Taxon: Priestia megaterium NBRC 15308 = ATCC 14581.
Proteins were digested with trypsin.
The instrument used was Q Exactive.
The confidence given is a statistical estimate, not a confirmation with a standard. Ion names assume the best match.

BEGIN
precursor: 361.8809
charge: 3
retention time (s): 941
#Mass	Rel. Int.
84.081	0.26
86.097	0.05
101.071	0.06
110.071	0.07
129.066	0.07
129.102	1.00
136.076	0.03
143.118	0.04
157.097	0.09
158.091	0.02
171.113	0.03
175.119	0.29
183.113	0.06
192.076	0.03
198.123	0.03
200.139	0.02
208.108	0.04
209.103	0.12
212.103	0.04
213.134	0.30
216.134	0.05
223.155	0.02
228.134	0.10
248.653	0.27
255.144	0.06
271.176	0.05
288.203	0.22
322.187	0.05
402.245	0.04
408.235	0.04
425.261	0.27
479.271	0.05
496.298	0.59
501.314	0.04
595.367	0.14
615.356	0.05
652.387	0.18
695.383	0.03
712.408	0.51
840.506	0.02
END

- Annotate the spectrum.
  175.119 -> y1, 288.203 -> y2, 402.245 -> y3, 501.314 -> y4, 615.356 -> y5, 712.408 -> y6, 840.506 -> y7, 157.097 -> b2, 158.091 -> y1-NH3, 271.176 -> y2-NH3, 695.383 -> y6-NH3, 129.102 -> a2, 216.134 -> a3, 200.139 -> internal NL-CO, 212.103 -> internal PN, 228.134 -> internal NL, 84.081 -> imm(K-NH3), 86.097 -> imm(L/I)

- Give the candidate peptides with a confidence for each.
  VGSKPNVNLR
Confidence in the match: high, 99%

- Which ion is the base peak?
  That's a2 at m/z 129.102, in other words the first 2 residues (VG), charge 1+, minus CO.

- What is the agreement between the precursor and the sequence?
  Using the theoretical m/z of 361.8805, one obtains an error of +1.1 ppm.